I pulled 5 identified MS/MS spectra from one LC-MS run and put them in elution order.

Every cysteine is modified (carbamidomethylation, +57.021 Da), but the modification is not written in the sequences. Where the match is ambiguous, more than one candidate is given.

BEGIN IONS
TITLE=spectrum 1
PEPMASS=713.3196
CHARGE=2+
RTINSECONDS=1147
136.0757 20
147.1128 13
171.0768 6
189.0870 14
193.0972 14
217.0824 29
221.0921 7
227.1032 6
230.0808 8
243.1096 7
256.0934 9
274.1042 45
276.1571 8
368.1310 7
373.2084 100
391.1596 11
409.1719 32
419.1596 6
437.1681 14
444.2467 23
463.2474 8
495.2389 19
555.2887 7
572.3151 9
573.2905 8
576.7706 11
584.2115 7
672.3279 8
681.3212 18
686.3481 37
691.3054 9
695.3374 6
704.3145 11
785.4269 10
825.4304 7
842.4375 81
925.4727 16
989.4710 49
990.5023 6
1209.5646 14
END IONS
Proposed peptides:
1. TDGYM[Oxidation]GVNQAPEK (confidence 99%)
Calculated monoisotopic mass: 1424.6242 Da | Mass error: +0.3 ppm | Matched intensity: 88% | Bonds covered: 11 of 12 | Source protein: Microtubule-actin cross-linking factor 1, isoforms 1/2/3/4/5 (MACF1, Q9UPN3) | Protein positions: 3792-3804 | Stretches of unproven order: T1-D2
Fragment assignments:
373.2084 y3
842.4375 y8
989.4710 y9
274.1042 b3
686.3481 y6
409.1719 a4
217.0824 b2
444.2467 y4
136.0757 Y immonium
495.2389 y9++
681.3212 precursor-CH4SO++
925.4727 y9-CH4SO
1209.5646 y11
437.1681 b4
193.0972 internal GY-CO
189.0870 a2
147.1128 y1
704.3145 precursor-H2O++
576.7706 y10++
785.4269 y7
256.0934 b3-H2O
572.3151 y5
276.1571 y2
243.1096 internal NQ
368.1310 internal GYM[Oxidation]
584.2115 b5
221.0921 internal GY
419.1596 b4-H2O
227.1032 internal PE

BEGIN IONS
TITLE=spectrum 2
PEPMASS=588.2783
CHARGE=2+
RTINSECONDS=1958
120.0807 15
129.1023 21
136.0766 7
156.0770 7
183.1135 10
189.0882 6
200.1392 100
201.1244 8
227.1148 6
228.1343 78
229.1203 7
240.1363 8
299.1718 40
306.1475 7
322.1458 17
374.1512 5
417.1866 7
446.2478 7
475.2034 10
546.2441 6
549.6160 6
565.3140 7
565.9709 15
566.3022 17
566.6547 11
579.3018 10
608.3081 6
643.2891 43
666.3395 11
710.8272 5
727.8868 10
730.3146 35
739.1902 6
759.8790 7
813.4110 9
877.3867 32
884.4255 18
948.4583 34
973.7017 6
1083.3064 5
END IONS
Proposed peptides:
1. NLAFSPATM[Oxidation]AH (confidence 99%)
Calculated monoisotopic mass: 1174.5441 Da | Mass error: -1.7 ppm | Matched intensity: 64% | Bonds covered: 9 of 10 | Source protein: E3 ubiquitin-protein ligase RNF213 (RNF213, Q63HN8) | Protein positions: 4467-4477 | Stretches of unproven order: N1-L2
Fragment assignments:
200.1392 a2
228.1343 b2
643.2891 y6
299.1718 b3
730.3146 y7
877.3867 y8
884.4255 y9-CH4SO
322.1458 y6++
120.0807 F immonium
475.2034 y4
306.1475 internal AFS
156.0770 y1
446.2478 b4
546.2441 y5
227.1148 y2
374.1512 y3

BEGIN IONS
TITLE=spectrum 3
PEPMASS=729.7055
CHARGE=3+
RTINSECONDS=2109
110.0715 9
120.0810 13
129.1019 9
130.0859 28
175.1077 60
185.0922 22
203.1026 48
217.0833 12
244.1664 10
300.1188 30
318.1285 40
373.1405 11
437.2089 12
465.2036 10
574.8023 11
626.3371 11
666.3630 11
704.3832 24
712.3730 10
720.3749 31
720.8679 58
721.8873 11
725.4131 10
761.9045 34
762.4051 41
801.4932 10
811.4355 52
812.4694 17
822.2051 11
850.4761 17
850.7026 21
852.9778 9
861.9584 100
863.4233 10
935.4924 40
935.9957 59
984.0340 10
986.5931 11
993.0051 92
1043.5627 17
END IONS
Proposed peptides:
1. TTDFTVDSRPLTQVGGDHIK (confidence 90%)
Calculated monoisotopic mass: 2186.0968 Da | Mass error: -1.0 ppm | Matched intensity: 69% | Bonds covered: 6 of 19 | Source protein: Filamin-B (FLNB, O75369) | Protein positions: 1248-1267 | Stretches of unproven order: S8-K20
Fragment assignments:
861.9584 y16++
993.0051 y18++
175.1077 a2
935.9957 y17++ 13C
811.4355 y15++
203.1026 b2
762.4051 y14++ 13C
318.1285 b3
935.4924 y17++
761.9045 y14++
300.1188 b3-H2O
130.0859 y1-NH3
704.3832 y13++
185.0922 b2-H2O
120.0810 F immonium
217.0833 internal TD
110.0715 H immonium
129.1019 y1-H2O

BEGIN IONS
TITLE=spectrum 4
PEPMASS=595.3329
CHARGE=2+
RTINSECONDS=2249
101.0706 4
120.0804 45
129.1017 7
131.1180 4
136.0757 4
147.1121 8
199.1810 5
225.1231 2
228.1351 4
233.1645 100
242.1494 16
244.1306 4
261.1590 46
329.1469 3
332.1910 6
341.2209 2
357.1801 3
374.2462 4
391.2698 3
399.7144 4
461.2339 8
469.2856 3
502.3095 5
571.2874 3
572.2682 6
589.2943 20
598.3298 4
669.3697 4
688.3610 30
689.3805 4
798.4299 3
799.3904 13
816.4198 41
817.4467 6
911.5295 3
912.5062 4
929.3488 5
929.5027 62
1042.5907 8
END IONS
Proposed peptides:
1. FIIQVQEANK (confidence 99%)
Calculated monoisotopic mass: 1188.6503 Da | Mass error: +0.8 ppm | Matched intensity: 88% | Bonds covered: 9 of 9 | Source protein: Tenascin (TNC, P24821) | Protein positions: 1104-1113 | Stretches of unproven order: none
Fragment assignments:
233.1645 a2
929.5027 b8
261.1590 b2
120.0804 F immonium
816.4198 y7
688.3610 y6
589.2943 y5
242.1494 internal IQ
799.3904 y7-NH3
461.2339 y4
147.1121 y1
1042.5907 y9
129.1017 y1-H2O
572.2682 y5-NH3
332.1910 y3
502.3095 b4
101.0706 Q immonium
399.7144 y7-H2O++
374.2462 b3
228.1351 internal QV
244.1306 y2-NH3
571.2874 y5-H2O
329.1469 internal QEA

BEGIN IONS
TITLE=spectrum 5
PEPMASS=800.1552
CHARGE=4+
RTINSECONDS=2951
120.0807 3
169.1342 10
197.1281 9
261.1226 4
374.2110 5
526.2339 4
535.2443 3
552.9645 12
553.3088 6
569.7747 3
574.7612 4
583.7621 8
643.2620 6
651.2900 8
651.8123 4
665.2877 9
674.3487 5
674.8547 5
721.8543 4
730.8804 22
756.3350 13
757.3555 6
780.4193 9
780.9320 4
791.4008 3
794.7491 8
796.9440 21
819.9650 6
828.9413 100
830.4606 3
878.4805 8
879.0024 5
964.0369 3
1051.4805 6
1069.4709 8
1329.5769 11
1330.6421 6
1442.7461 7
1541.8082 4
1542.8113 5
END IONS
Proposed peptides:
1. FNDEHIPESPYLVPVIAPSDDARRLTVM[Oxidation] (confidence 90%)
Calculated monoisotopic mass: 3196.5863 Da | Mass error: +1.7 ppm | Matched intensity: 79% | Bonds covered: 9 of 27 | Source protein: Filamin-B (FLNB, O75369) | Protein positions: 2266-2293 | Stretches of unproven order: F1-I6, P7-S9, A17-M28
Fragment assignments:
828.9413 y15++
730.8804 y13++
796.9440 y15-CH4SO++
756.3350 b6
552.9645 y15+++
1329.5769 b11
169.1342 internal VP-CO
780.4193 y14++
197.1281 internal VP
665.2877 b11++
878.4805 y16++
1069.4709 b9
583.7621 b10++
1442.7461 y13-H2O
1330.6421 y12-NH3
674.8547 y12++ 13C
674.3487 y12++
1542.8113 y14-NH3
374.2110 internal PYL
574.7612 b10-H2O++
1541.8082 y14-H2O
261.1226 internal PY
526.2339 b9-H2O++
120.0807 F immonium

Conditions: Organism(s): Homo sapiens. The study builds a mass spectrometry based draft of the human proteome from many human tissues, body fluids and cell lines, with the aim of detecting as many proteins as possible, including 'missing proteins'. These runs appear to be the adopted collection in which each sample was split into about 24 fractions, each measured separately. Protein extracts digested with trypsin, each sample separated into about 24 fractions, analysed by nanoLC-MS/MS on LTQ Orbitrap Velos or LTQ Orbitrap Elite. Acquired with HCD fragmentation.